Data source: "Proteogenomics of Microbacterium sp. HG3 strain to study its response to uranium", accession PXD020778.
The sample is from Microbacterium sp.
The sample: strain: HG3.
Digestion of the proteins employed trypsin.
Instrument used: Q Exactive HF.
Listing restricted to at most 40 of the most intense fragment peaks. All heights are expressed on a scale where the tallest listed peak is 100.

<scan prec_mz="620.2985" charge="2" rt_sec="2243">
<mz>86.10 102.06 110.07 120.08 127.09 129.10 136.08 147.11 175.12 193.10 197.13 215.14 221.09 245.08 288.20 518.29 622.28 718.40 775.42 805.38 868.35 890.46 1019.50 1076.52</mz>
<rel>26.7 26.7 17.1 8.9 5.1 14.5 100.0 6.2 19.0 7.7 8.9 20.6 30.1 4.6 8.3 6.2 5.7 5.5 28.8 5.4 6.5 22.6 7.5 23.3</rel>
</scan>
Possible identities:
#1 YGEDGVTELTR - almost certain
Mods: none; Calculated monoisotopic mass: 1238.5779 Da; Precursor mass error: +3.7 ppm; Matched intensity: 80%; Bonds covered: 6 of 10; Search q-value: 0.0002; Order not fixed by the main ion series: G5-T7, E8-T10
Fragment annotation:
86.10: Imm-L/I
102.06: Imm-E
136.08: Imm-Y
175.12: y1
193.10: a2
197.13: LT-H2O internal
215.14: LT internal
221.09: b2
245.08: ED internal
518.29: y4
775.42: y7
890.46: y8
1019.50: y9
1076.52: y10